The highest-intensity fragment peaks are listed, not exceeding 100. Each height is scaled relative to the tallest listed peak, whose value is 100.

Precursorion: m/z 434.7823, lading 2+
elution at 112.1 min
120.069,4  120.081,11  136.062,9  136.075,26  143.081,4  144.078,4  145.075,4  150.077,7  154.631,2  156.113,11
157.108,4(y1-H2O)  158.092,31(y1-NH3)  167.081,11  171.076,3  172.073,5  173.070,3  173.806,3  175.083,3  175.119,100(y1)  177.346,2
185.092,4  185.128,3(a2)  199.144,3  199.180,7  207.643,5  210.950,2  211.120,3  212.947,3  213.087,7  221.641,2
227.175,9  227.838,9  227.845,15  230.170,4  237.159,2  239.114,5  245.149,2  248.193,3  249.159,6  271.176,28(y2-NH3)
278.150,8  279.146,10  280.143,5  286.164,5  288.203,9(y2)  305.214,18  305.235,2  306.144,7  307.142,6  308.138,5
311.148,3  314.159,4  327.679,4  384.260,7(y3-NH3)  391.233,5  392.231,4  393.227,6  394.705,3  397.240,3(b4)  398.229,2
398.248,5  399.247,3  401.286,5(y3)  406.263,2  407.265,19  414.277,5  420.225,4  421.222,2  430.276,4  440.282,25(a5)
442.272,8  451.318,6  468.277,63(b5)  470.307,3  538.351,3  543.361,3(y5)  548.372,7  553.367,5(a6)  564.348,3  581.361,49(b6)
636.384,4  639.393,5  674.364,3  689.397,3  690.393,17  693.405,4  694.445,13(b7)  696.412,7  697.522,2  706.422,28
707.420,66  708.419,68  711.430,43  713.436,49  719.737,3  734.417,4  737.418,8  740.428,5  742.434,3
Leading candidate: (+42.01)-AVLAALLR [0.80]

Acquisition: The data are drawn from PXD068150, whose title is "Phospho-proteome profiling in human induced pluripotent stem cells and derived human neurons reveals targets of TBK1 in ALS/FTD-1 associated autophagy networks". The sample was obtained from Homo sapiens. The sample: method: TMTpro 18-plex, Orbitrap HCD MS2. Digestion of the proteins employed trypsin. The fragments were produced by HCD.